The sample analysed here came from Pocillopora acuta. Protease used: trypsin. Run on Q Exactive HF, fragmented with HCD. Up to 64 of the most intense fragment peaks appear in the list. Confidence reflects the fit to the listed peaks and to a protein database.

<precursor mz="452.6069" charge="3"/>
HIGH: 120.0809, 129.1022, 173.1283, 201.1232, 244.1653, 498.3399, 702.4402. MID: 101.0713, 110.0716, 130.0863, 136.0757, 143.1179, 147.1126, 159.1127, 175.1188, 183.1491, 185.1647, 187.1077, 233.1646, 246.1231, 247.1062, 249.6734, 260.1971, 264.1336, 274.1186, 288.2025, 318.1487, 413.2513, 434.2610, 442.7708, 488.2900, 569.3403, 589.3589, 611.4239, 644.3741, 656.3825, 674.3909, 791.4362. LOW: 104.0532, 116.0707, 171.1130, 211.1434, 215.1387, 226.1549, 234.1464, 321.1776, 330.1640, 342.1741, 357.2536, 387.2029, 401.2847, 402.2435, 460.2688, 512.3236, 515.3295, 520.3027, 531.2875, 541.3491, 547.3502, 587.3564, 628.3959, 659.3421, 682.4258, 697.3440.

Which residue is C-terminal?
Lysine (K).

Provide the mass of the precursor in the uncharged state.
Using (m/z − 1.00728) × 3, the mass is 1354.799 Da.

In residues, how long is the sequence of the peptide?
Length: 14 residues.

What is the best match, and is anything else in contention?
KVAGGVGISVMLPK (high)

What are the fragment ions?
104.0532 (Imm-M); 129.1022 (y1-H2O); 130.0863 (y1-NH3); 147.1126 (y1); 211.1434 (b2-NH3); 226.1549 (y2-H2O); 244.1653 (y2); 318.1487 (int. SVM); 357.2536 (y3); 413.2513 (b5); 488.2900 (y4); 512.3236 (b6); 520.3027 (y11-H2O++); 541.3491 (a7); 569.3403 (b7); 587.3564 (y5); 656.3825 (y6-H2O); 674.3909 (y6); 682.4258 (b8)

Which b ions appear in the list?
b5, b6, b7 and b8.

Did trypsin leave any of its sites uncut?
The number of missed sites is 1: after K1.

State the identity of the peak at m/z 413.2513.
m/z 413.2513 is assigned as b5, that is, the first 5 residues (KVAGG), charge 1+.

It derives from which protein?
Peptidase S9 prolyl oligopeptidase catalytic domain-containing protein (pdam_00013452, A0A3M6TEU2, Pocillopora damicornis), residues 224 to 237; number of other genes with the same peptide: 1.